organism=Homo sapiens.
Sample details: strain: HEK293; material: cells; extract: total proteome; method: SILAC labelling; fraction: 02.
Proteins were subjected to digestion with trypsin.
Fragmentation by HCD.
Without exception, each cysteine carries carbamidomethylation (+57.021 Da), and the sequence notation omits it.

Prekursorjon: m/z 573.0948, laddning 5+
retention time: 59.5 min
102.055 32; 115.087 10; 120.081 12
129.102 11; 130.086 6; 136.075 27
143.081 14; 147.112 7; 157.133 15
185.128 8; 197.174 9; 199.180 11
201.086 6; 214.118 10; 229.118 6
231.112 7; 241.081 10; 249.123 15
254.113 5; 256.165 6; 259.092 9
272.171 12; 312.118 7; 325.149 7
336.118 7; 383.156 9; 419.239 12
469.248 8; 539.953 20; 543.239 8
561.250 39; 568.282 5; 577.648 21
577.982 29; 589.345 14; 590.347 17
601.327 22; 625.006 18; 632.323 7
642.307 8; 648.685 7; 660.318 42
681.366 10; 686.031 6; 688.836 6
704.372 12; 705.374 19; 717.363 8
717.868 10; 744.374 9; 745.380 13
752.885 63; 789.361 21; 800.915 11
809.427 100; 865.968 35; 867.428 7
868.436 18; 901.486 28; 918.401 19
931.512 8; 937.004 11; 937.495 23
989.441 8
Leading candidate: KSESEVEEAAAIIAQRPDNPREFFK, probability 99%
Modifications: none
Formula: C125H197N35O42
Calculated mass: 2860.4355 Da
Error: +0.7 ppm
Share of listed intensity explained: 74%
Organism: Homo sapiens
Order not fixed by the main ion series: K1-E5, Q15-D18, N19-F24
Peak identities: E immonium 102.055, int(AA-CO) 115.087, F immonium 120.081, y1-H2O 129.102, y1-NH3 130.086, int(AA) 143.081, y1 147.112, int(AI-CO) 157.133, int(AI) 185.128, int(EA) 201.086, int(AAA) 214.118, int(EV) 229.118, int(EE-H2O) 241.081, int(AAI) 256.165, int(EE) 259.092, y7++ 469.248, y13+++ 539.953, b5-H2O 543.239, b5 561.250, y14+++ 577.648, y14+++ M+1 577.982, y15+++ 601.327, y16+++ 625.006, a6 632.323, b6-H2O 642.307, y17+++ 648.685, b6 660.318, y11++ 717.363, y11++ M+1 717.868, y12-NH3++ 744.374, y12++ 752.885, b7 789.361, y13-NH3++ 800.915, y13++ 809.427, y14++ 865.968, y15++ 901.486, b8 918.401, y16++ 937.004, y7 937.495, b9 989.441